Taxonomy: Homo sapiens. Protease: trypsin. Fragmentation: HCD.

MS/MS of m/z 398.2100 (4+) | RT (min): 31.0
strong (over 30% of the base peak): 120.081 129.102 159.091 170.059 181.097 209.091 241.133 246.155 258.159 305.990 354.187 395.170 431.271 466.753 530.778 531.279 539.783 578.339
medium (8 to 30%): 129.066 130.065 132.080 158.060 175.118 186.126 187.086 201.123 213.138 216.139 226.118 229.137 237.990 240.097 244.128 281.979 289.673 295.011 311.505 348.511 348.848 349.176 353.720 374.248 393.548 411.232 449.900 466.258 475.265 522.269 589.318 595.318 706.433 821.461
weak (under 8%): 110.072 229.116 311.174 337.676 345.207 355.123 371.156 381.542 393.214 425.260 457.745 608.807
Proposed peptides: {"EPWVEQDKFGKVK": "60%"}
Measured neutral mass: 1588.811 Da
Fragment assignments: 159.091 -> imm W, 209.091 -> b2-H2O, 531.279 -> y9-NH3 2+, 395.170 -> b3-H2O, 129.102 -> y1-H2O, 120.081 -> imm F